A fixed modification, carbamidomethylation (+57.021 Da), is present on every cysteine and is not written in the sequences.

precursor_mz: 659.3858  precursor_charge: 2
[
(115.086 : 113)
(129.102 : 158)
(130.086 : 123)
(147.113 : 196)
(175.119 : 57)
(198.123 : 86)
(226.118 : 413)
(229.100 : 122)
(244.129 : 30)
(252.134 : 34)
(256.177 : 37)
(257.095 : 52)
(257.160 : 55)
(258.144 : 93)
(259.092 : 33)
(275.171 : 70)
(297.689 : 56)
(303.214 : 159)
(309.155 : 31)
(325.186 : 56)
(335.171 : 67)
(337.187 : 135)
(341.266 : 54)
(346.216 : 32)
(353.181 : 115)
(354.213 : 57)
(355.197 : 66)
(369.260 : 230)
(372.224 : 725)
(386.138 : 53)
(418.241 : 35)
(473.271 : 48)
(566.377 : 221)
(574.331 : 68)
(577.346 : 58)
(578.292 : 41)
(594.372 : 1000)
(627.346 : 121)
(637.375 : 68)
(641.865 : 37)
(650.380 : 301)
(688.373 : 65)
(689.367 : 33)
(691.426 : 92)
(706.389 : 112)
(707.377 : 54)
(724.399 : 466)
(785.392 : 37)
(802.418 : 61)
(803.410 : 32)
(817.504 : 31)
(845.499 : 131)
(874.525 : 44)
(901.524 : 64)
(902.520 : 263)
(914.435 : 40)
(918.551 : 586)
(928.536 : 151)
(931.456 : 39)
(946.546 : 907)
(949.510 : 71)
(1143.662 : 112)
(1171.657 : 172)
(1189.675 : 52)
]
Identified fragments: 147.113 is y1 +K, 275.171 is y2 +Q, 372.224 is y3 +P, 473.271 is y4 +T, 627.346 is y6 +PG, 724.399 is y7 +P, 949.510 is y9 +PQ, 256.177 is b2 +RV, 369.260 is b3 +L, 594.372 is b5 +PQ, 691.426 is b6 +P, 346.216 is b6(2+), 845.499 is b8 +PG, 946.546 is b9 +T, 1171.657 is b11 +PQ, 129.102 is y1-H2O, 130.086 is y1-NH3, 257.160 is y2-H2O, 258.144 is y2-NH3, 354.213 is y3-H2O, 355.197 is y3-NH3, 706.389 is y7-H2O, 707.377 is y7-NH3, 577.346 is b5-NH3, 928.536 is b9-H2O, 341.266 is a3, 566.377 is a5, 817.504 is a8, 918.551 is a9, 1143.662 is a11, 650.380 is p-H2O(2+), 198.123 is int. PQ-CO, 226.118 is int. PQ, 252.134 is int. PPG, 353.181 is int. PPGT, 578.292 is int. PQPPGT
Best candidate: RVLPQPPGTPQK
Match confidence: 0.99
Other candidates: nothing close
Modified residues: none | Molecular formula: C59H100N18O16 | Calculated monoisotopic mass: 1316.7565 Da | Precursor mass error: +0.4 ppm | Share of listed intensity explained: 79% | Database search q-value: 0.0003 | Peptide ends: one end was not made by the enzyme

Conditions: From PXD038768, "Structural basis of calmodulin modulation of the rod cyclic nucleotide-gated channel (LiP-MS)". Material from Bos taurus was analysed. Recorded for this sample: material: rod outer segment membranes. Digest: trypsin. Instrument: Orbitrap Exploris 480; fragmentation: HCD.